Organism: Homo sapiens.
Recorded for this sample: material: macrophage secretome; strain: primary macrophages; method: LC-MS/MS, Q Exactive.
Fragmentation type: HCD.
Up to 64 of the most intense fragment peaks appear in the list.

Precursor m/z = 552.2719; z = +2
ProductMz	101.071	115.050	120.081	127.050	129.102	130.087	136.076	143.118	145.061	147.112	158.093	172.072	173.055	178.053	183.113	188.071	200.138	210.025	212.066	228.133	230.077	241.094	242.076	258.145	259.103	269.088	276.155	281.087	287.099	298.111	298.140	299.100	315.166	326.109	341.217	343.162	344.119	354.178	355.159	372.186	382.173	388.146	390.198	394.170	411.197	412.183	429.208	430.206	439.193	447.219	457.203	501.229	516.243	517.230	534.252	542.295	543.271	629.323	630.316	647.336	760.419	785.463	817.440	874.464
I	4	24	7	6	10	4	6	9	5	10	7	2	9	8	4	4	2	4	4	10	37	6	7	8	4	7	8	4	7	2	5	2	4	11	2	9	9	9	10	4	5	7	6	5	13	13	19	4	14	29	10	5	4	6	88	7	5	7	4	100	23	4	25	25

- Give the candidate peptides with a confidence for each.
  1. GGDGGLLSGNEK | very high, 99%

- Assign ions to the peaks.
  647.336 -> y6, 534.252 -> y5, 230.077 -> b3, 447.219 -> y4, 874.464 -> y9, 817.440 -> y8, 115.050 -> b2, 760.419 -> y7, 429.208 -> y4-H2O, 439.193 -> b6-H2O, 326.109 -> b5-H2O, 129.102 -> y1-H2O, 147.112 -> y1, 228.133 -> int GGL, 457.203 -> b6, 344.119 -> b5, 173.055 -> int GD, 343.162 -> int DGGL, 276.155 -> y2, 258.145 -> y2-H2O, 269.088 -> b4-H2O, 287.099 -> b4, 388.146 -> int SGNE, 629.323 -> y6-H2O, 390.198 -> y3, 127.050 -> int SG-H2O, 517.230 -> y5-NH3, 145.061 -> int SG, 315.166 -> y6-H2O 2+, 130.087 -> y1-NH3, 372.186 -> y3-H2O, 212.066 -> b3-H2O, 516.243 -> y5-H2O, 259.103 -> a4, 172.072 -> int GN, 341.217 -> int GGLL

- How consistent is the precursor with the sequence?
  Taking 552.2700 as the calculated m/z, the error equals +3.4 ppm.

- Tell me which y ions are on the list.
  y1, y2, y3, y4, y5, y6, y7, y8 and y9.

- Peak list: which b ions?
  b2, b3, b4, b5 and b6.

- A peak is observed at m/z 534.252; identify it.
  The peak at m/z 534.252 comes from y5, that is, the last 5 residues (SGNEK), charge 1+.